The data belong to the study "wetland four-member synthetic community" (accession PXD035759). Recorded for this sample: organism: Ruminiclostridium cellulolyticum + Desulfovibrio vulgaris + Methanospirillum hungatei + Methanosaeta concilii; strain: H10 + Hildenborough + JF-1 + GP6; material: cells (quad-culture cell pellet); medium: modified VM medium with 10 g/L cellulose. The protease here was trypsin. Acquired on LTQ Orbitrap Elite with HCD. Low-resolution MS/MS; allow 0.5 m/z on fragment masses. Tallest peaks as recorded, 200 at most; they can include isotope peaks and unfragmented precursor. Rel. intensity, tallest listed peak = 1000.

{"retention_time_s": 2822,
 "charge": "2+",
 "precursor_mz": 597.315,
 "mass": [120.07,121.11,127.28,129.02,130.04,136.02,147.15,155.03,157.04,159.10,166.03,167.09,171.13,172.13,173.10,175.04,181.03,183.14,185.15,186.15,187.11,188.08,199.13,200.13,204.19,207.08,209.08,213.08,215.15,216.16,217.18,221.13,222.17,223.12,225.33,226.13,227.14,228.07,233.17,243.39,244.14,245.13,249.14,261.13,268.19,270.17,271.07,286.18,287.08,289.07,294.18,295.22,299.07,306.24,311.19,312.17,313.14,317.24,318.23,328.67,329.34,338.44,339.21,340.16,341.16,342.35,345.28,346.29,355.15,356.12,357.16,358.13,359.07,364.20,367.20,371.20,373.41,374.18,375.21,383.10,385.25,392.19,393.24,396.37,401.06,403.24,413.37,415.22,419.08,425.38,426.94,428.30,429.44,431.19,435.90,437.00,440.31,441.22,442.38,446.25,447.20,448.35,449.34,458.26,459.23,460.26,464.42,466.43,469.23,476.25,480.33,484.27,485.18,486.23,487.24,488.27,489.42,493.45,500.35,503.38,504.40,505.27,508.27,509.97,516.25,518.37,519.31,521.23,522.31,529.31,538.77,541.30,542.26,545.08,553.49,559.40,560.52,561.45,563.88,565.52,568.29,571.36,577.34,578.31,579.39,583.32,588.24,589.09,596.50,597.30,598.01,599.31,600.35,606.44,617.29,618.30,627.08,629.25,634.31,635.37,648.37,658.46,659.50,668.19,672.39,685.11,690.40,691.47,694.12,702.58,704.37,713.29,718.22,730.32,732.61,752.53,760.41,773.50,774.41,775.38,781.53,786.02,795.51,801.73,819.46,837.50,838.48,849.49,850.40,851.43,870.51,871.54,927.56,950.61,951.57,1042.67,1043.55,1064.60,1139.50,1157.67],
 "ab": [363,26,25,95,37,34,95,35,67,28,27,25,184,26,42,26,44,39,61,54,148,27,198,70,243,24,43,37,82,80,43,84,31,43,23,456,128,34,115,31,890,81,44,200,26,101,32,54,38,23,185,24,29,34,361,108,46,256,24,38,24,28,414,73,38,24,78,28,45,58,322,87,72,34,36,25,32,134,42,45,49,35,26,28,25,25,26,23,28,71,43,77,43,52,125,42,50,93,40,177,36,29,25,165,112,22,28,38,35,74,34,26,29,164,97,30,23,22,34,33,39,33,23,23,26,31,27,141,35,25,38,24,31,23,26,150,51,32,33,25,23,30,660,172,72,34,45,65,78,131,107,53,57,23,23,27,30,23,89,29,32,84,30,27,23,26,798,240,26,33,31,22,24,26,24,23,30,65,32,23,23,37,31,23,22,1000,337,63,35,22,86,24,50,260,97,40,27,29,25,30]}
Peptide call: ENIFIMEIGK
Conf.: 99%
Could also be: n/a
Share of listed intensity explained: 46%; Bond coverage: 9 of 9; Measured neutral mass: 1192.615 Da
Peak annotations:
- Imm-F, 120.07
- y1, 147.15
- y2-NH3, 187.11
- y2, 204.19
- b2-H2O, 226.13
- b2, 244.14
- y3, 317.24
- b3-H2O, 339.21
- b3, 357.16
- b3 13C, 358.13
- y4, 446.25
- y4 13C, 447.20
- b4-H2O, 486.23
- y5, 577.34
- y5 13C, 578.31
- b5-NH3, 600.35
- b5, 617.29
- y6-H2O, 672.39
- y6, 690.40
- y6 13C, 691.47
- y7-H2O, 819.46
- y7, 837.50
- y7 13C, 838.48
- y8, 950.61
- y8 13C, 951.57
- y9, 1064.60